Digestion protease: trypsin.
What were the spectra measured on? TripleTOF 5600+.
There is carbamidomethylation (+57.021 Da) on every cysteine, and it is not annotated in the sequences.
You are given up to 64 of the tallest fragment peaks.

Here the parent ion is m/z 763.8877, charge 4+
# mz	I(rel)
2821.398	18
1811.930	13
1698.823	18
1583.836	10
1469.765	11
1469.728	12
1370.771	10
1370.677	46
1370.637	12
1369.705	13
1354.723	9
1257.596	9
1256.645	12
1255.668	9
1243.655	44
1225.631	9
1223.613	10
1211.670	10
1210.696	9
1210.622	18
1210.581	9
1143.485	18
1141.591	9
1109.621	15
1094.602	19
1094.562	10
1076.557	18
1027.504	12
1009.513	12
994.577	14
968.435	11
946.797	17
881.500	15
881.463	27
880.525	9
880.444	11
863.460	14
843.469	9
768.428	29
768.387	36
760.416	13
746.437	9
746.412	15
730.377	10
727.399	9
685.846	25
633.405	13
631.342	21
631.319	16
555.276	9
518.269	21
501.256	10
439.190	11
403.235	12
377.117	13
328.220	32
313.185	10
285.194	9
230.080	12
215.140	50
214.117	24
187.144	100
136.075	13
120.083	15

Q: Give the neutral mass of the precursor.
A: (m/z − 1.00728) × 4 = 3051.522 Da.

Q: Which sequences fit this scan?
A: TLLIVSHDQSFLDNVCTDIIHLDQQK - 99%

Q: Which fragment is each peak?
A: 120.08 [immonium F], 187.14 [a2], 214.12 [internal-NV], 215.14 [b2], 230.08 [internal-DN], 328.22 [b3], 403.24 [y3], 631.34 [y5], 685.85 [y11(2+)], 768.39 [y6], 863.46 [y7-18], 881.50 [y7], 946.80 [y24(3+)], 994.58 [y8], 1076.56 [b10-18], 1094.60 [b10], 1210.62 [y10], 1354.72 [b12], 1370.68 [y11], 1469.73 [y12], 1469.77 [b13], 1583.84 [b14], 1698.82 [y14], 1811.93 [y15], 2821.40 [y24-17]

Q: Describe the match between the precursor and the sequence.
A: Using the theoretical m/z of 763.8907, one obtains an error of -3.9 ppm.

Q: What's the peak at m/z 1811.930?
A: Identity of m/z 1811.930: y15 - the last 15 residues (LDNVCTDIIHLDQQK), charge 1+.

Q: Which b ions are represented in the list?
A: b2, b3, b10, b12, b13 and b14.